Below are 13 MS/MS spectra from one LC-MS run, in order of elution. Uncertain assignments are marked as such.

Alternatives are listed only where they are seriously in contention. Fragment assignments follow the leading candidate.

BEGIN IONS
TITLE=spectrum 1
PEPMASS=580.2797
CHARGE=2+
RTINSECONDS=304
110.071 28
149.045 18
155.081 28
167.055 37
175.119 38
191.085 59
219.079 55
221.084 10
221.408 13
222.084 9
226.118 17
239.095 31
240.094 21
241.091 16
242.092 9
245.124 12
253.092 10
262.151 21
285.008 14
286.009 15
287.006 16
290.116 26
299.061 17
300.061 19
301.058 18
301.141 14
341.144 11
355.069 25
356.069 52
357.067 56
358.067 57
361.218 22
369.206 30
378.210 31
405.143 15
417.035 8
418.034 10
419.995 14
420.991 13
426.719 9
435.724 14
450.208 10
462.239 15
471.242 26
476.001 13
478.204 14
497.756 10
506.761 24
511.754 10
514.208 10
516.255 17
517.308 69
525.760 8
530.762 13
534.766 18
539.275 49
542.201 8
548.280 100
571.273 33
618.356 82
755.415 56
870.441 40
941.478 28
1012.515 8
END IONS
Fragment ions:
m/z 175.12: y1+
m/z 262.15: y2+
m/z 361.22: y3+
m/z 517.31: y5+
m/z 618.36: y6+
m/z 755.42: y7+
m/z 378.21: y7++
m/z 870.44: y8+
m/z 435.72: y8++
m/z 941.48: y9+
m/z 471.24: y9++
m/z 1012.52: y10+
m/z 506.76: y10++
m/z 219.08: b2+
m/z 290.12: b3+
m/z 405.14: b4+
m/z 542.20: b5+
m/z 245.12: y2-NH3+
m/z 369.21: y7-H2O++
m/z 426.72: y8-H2O++
m/z 462.24: y9-H2O++
m/z 497.76: y10-H2O++
m/z 155.08: b2-CH4SO+
m/z 226.12: b3-CH4SO+
m/z 341.14: b4-CH4SO+
m/z 478.20: b5-CH4SO+
m/z 191.09: a2+
m/z 514.21: a5+
m/z 548.28: parent-CH4SO++
m/z 571.27: parent-H2O++
m/z 253.09: int(DH)
m/z 110.07: imm H
First choice: M(ox)AADHTGVVSR 0.99
Error: -0.3 ppm
Explained intensity: 59%
Bond coverage: 9 of 10
Neutral mass: 1158.545 Da

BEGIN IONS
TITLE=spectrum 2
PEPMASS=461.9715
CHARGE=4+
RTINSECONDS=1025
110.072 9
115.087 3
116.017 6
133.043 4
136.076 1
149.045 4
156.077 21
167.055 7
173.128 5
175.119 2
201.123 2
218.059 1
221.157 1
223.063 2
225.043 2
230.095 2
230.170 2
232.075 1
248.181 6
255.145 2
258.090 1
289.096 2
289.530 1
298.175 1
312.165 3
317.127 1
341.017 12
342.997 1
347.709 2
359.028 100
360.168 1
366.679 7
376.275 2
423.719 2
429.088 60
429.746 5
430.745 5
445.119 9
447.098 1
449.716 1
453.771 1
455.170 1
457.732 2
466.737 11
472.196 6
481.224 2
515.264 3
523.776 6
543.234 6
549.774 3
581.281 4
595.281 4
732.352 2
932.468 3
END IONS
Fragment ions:
m/z 156.08: y1+
m/z 255.15: y2+
m/z 312.17: y3+
m/z 472.20: y4+
m/z 543.23: y5+
m/z 932.47: b6+
m/z 466.74: b6++
m/z 515.26: b7++
m/z 595.28: b8++
m/z 457.73: b6-H2O++
m/z 110.07: imm H
m/z 133.04: imm C(cam)
m/z 136.08: imm Y
m/z 230.17: tag ion
First choice: (tmt)-TVHSYDPC(cam)IAC(cam)GVH 0.99
Error: +1.1 ppm
Explained intensity: 21%
Bond coverage: 8 of 13
Neutral mass: 1843.857 Da

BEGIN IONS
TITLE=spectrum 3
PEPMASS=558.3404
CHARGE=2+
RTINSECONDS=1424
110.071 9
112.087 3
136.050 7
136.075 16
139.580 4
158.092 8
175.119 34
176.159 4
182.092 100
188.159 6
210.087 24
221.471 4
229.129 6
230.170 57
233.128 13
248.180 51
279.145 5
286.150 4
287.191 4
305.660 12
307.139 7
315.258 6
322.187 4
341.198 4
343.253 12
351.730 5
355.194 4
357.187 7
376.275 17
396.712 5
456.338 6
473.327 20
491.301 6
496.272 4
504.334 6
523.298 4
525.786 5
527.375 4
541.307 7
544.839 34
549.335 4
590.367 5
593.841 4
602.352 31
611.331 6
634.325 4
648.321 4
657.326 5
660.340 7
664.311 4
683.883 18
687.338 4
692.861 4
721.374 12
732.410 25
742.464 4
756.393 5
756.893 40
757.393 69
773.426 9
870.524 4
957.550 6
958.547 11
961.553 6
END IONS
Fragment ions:
m/z 175.12: y1+
m/z 660.34: y8+
m/z 773.43: y9+
m/z 343.25: b1+
m/z 456.34: b2+
m/z 527.38: b3+
m/z 742.46: b6+
m/z 870.52: b8+
m/z 158.09: y1-NH3+
m/z 229.13: y2-NH3+
m/z 286.15: y3-NH3+
m/z 357.19: y4-NH3+
m/z 756.39: y9-NH3+
m/z 315.26: a1+
m/z 549.34: parent-H2O++
m/z 112.09: imm R-NH3
m/z 230.17: tag ion
First choice: (tmt)-LLASGAAGAR 0.85 or none of these 0.15
Error: +0.1 ppm
Explained intensity: 22%
Bond coverage: 6 of 9
Neutral mass: 1114.666 Da

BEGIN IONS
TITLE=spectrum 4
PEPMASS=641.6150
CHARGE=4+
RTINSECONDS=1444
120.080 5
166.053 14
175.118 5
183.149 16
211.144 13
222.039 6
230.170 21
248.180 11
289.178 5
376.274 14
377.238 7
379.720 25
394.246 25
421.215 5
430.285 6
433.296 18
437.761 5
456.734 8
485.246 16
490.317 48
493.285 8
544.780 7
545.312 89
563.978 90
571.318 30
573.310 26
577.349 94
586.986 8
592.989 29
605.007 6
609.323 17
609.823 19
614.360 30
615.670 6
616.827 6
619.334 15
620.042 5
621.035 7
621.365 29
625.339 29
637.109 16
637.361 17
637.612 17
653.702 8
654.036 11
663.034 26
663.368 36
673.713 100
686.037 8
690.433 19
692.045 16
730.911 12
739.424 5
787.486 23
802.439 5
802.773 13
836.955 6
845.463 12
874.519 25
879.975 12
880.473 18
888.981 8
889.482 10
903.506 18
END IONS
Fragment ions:
m/z 376.27: y1+
m/z 433.30: y2+
m/z 490.32: y3+
m/z 577.35: y4+
m/z 289.18: y4++
m/z 690.43: y5+
m/z 787.49: y6+
m/z 394.25: y6++
m/z 874.52: y7+
m/z 437.76: y7++
m/z 903.51: y16++
m/z 673.71: y18+++
m/z 430.29: b2+
m/z 545.31: b3+
m/z 379.72: b5++
m/z 739.42: b12++
m/z 493.29: b12+++
m/z 845.46: b14++
m/z 563.98: b14+++
m/z 888.98: b15++
m/z 592.99: b15+++
m/z 625.34: b16+++
m/z 663.03: b17+++
m/z 692.05: b18+++
m/z 730.91: b12-NH3++
m/z 836.96: b14-NH3++
m/z 879.98: b15-H2O++
m/z 880.47: b15-NH3++
m/z 637.11: parent-H2O++++
m/z 637.36: parent-NH3++++
m/z 183.15: int(PL-CO)
m/z 211.14: int(PL)
m/z 230.17: tag ion
m/z 637.61: parent-NH3++++ isotope
m/z 663.37: b17+++ isotope
m/z 889.48: b15++ isotope
First choice: (tmt)-TVN(deam)GRPVRPVGNPDSPLSGGK(tmt) 0.99
Error: +1.0 ppm
Explained intensity: 74%
Bond coverage: 11 of 20
Neutral mass: 2562.431 Da

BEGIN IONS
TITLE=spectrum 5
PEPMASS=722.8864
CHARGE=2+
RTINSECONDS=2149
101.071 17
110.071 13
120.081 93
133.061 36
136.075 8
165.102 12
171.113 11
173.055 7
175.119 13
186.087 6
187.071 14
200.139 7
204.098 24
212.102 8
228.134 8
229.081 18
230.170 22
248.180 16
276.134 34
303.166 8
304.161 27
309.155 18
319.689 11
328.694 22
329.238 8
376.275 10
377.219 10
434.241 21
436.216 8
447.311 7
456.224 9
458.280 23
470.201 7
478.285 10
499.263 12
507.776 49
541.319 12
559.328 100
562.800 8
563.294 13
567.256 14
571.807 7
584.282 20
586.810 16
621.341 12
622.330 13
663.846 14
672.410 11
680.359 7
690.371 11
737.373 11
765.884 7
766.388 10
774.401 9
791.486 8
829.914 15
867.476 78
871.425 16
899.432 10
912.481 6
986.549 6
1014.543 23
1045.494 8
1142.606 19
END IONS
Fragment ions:
m/z 133.06: y1+
m/z 204.10: y2+
m/z 303.17: y3+
m/z 329.24: b1+
m/z 458.28: b2+
m/z 559.33: b3+
m/z 867.48: b6+
m/z 1014.54: b7+
m/z 1142.61: b8+
m/z 186.09: y2-H2O+
m/z 187.07: y2-NH3+
m/z 541.32: b3-H2O+
m/z 986.55: a7+
m/z 309.16: int(PPN)
m/z 456.22: int(PPNF)
m/z 584.28: int(PPNFQ)
m/z 101.07: imm Q
m/z 120.08: imm F
m/z 230.17: tag ion
First choice: (tmt)-VETPPNFQVAN 0.99
Error: +1.5 ppm
Explained intensity: 48%
Bond coverage: 8 of 10
Neutral mass: 1443.758 Da

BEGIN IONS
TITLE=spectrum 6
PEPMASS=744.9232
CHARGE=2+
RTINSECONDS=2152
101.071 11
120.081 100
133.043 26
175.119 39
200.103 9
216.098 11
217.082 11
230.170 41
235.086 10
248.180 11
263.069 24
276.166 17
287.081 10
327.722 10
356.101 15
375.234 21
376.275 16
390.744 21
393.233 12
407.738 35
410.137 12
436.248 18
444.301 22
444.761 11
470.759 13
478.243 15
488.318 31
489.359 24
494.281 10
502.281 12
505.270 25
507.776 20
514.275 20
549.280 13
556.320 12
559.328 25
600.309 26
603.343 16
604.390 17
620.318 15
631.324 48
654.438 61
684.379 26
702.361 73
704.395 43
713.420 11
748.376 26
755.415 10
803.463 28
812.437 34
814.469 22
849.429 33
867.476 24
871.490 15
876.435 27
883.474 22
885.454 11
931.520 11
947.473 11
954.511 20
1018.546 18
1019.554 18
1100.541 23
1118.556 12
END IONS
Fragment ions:
m/z 376.28: y1+
m/z 489.36: y2+
m/z 604.39: y3+
m/z 393.23: b1+
m/z 494.28: b2+
m/z 885.45: b5+
m/z 230.17: tag ion
First choice: (tmt)-YTIYN(deam)DLK(tmt) 0.65 or none of these 0.35
Neutral mass: 1487.832 Da

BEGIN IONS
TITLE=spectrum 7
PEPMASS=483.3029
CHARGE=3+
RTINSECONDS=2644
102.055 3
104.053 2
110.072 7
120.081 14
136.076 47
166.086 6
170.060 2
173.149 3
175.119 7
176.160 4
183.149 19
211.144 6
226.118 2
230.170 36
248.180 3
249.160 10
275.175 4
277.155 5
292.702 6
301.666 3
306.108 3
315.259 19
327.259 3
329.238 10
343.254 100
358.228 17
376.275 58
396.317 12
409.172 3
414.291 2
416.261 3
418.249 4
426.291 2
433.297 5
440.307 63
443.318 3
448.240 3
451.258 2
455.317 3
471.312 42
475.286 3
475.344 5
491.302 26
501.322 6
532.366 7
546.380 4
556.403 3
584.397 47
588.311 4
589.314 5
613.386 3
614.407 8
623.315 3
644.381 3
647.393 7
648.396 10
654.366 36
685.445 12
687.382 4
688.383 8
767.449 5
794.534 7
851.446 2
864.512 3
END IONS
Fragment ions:
m/z 376.28: y1+
m/z 491.30: y2+
m/z 654.37: y3+
m/z 767.45: y4+
m/z 358.23: b1+
m/z 471.31: b2+
m/z 584.40: b3+
m/z 794.53: b5+
m/z 443.32: a2+
m/z 556.40: a3+
m/z 136.08: imm Y
m/z 230.17: tag ion
First choice: (tmt)-QLLPIYDK(tmt) 0.99
Error: +1.2 ppm
Explained intensity: 43%
Bond coverage: 7 of 7
Neutral mass: 1446.887 Da

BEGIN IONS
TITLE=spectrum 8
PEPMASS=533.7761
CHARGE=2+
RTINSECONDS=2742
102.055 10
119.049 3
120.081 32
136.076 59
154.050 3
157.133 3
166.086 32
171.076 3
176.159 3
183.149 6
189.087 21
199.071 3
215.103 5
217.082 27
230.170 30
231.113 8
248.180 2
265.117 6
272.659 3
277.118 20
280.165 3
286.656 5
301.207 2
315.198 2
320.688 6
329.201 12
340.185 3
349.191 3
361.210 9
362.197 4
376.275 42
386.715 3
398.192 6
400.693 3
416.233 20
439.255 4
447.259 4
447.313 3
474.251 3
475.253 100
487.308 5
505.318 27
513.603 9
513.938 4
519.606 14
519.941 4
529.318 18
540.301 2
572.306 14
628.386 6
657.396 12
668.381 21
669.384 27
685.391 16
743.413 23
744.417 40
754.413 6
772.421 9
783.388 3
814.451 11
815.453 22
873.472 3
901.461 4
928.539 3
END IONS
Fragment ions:
m/z 166.09: y1+
m/z 361.21: b1+
m/z 475.25: b2+
m/z 572.31: b3+
m/z 685.39: b4+
m/z 772.42: b5+
m/z 901.46: b6+
m/z 277.12: y2-H2O+
m/z 754.41: b5-H2O+
m/z 447.26: a2+
m/z 657.40: a4+
m/z 873.47: a6+
m/z 102.06: imm E
m/z 120.08: imm F
m/z 230.17: tag ion
First choice: (tmt)-MNPISEF 0.99
Error: +0.8 ppm
Explained intensity: 37%
Bond coverage: 6 of 6
Neutral mass: 1065.538 Da

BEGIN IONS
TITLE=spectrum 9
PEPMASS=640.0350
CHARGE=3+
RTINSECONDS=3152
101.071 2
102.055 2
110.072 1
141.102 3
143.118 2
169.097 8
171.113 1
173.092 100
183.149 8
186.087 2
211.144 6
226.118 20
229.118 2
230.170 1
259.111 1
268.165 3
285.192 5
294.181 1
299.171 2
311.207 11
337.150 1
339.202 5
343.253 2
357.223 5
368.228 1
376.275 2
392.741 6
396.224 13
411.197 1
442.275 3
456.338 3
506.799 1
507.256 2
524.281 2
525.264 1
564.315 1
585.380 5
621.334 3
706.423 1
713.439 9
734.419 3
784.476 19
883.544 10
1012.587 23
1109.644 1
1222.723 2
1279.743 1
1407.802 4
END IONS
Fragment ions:
m/z 173.09: y2+
m/z 343.25: b1+
m/z 456.34: b2+
m/z 585.38: b3+
m/z 713.44: b4+
m/z 784.48: b5+
m/z 883.54: b6+
m/z 1012.59: b7+
m/z 1109.64: b8+
m/z 1222.72: b9+
m/z 1279.74: b10+
m/z 1407.80: b11+
m/z 268.17: y3-H2O+
m/z 141.10: int(PA-CO)
m/z 143.12: int(AV-CO)
m/z 169.10: int(PA)
m/z 171.11: int(AV)
m/z 183.15: int(PI-CO)
m/z 186.09: int(GQ)
m/z 211.14: int(PI)
m/z 226.12: int(QP)
m/z 229.12: int(VE)
m/z 299.17: int(QAV)
m/z 339.20: int(PAGI)
m/z 396.22: int(PIGQ)
m/z 564.32: int(PIGQPA)
m/z 101.07: imm Q
m/z 102.06: imm E
m/z 230.17: tag ion
First choice: (tmt)-LLEQAVEPIGQPAGIPG 0.99
Error: +3.0 ppm
Explained intensity: 83%
Bond coverage: 12 of 16
Neutral mass: 1917.083 Da

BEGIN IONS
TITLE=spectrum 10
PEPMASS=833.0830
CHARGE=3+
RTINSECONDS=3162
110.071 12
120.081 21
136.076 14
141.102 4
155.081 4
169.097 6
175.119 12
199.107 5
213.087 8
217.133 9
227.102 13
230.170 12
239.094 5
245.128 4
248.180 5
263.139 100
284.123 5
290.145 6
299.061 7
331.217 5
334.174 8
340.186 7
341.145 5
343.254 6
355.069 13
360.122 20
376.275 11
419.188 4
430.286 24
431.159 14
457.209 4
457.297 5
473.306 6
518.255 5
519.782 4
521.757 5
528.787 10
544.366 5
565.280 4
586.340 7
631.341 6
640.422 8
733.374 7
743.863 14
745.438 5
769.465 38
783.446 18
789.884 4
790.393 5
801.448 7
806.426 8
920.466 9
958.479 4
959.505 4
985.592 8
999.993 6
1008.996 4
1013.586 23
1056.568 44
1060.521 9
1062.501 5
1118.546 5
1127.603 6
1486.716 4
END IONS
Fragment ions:
m/z 263.14: y2+
m/z 334.17: y3+
m/z 343.25: b1+
m/z 457.30: b2+
m/z 586.34: b3+
m/z 733.37: b4+
m/z 1060.52: b7+
m/z 958.48: b15++
m/z 1009.00: b16++
m/z 245.13: y2-H2O+
m/z 999.99: b16-H2O++
m/z 340.19: int(PEL)
m/z 110.07: imm H
m/z 120.08: imm F
m/z 136.08: imm Y
m/z 230.17: tag ion
First choice: (tmt)-INEM(ox)TPELGYNASLHTFAPF 0.90
Error: +2.9 ppm
Explained intensity: 34%
Bond coverage: 9 of 19
Neutral mass: 2496.227 Da

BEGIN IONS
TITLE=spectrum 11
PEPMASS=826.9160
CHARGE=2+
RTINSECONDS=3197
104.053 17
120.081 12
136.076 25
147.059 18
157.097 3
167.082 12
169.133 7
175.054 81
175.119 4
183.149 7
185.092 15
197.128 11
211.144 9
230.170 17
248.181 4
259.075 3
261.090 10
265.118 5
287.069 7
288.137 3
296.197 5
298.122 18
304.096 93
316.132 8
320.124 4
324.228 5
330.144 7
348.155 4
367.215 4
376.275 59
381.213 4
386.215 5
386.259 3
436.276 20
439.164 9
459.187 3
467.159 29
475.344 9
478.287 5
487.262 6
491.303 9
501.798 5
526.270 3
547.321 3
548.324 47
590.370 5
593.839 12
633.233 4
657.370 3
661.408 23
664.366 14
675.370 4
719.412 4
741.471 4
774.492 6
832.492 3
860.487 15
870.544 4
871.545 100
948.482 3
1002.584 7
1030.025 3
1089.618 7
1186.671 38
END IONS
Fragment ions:
m/z 376.28: y1+
m/z 475.34: y2+
m/z 590.37: y3+
m/z 719.41: y4+
m/z 948.48: y6+
m/z 230.17: tag ion
First choice: (tmt)-VC(cam)DTNDEDVK(tmt) 0.60 or none of these 0.40
Neutral mass: 1651.817 Da

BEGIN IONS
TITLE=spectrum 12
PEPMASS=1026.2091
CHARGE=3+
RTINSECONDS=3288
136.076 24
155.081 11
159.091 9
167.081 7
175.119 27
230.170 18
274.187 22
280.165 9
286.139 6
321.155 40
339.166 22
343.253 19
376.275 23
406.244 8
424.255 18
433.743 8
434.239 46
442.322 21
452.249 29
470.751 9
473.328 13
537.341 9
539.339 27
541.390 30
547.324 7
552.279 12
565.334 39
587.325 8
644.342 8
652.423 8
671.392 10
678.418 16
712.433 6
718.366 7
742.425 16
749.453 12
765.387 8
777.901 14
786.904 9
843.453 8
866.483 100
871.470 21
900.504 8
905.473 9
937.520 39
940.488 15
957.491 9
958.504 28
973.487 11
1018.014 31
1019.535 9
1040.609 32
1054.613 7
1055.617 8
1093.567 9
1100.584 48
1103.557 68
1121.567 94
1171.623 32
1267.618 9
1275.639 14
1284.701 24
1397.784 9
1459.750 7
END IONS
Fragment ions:
m/z 175.12: y1+
m/z 587.33: y5+
m/z 973.49: y8+
m/z 671.39: b4+
m/z 742.43: b5+
m/z 871.47: b6+
m/z 958.50: b7+
m/z 1121.57: b8+
m/z 1275.64: b10+
m/z 940.49: b7-H2O+
m/z 1093.57: a8+
m/z 339.17: int(PGPS)
m/z 452.25: int(PGPSL)
m/z 565.33: int(PGPSLI)
m/z 136.08: imm Y
m/z 230.17: tag ion
First choice: (tmt)-AIQEAESYPGPSLIIAYAP(ox)C(cam)INQGIR 0.30 or none of these 0.70
Neutral mass: 3075.605 Da

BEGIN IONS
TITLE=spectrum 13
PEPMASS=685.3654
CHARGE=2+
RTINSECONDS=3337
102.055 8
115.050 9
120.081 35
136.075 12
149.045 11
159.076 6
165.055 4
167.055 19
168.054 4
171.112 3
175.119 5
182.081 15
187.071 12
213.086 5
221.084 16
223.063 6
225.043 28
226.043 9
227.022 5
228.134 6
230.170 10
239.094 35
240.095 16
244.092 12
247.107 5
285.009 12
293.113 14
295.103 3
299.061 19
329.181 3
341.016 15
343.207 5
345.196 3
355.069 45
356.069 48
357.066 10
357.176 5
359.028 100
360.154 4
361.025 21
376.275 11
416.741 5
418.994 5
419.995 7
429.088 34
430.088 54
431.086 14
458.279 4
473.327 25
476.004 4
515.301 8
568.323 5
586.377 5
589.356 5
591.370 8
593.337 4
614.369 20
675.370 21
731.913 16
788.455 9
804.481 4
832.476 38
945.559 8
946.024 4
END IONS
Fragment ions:
m/z 182.08: y1+
m/z 345.20: b1+
m/z 458.28: b2+
m/z 515.30: b3+
m/z 614.37: b4+
m/z 832.48: b6+
m/z 945.56: b7+
m/z 293.11: y2-H2O+
m/z 586.38: a4+
m/z 804.48: a6+
m/z 102.06: imm E
m/z 120.08: imm F
m/z 136.08: imm Y
m/z 230.17: tag ion
First choice: (tmt)-DLGVAFLGGEY 0.85 or none of these 0.15
Error: +2.5 ppm
Explained intensity: 20%
Bond coverage: 7 of 10
Neutral mass: 1368.716 Da

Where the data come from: Sample from Oceanidesulfovibrio marinus. Sample details: run type: fraction series; strain: CS1; material: cells. The sample was digested using trypsin. The measurements used Q Exactive Plus as the mass spectrometer and HCD for fragmentation.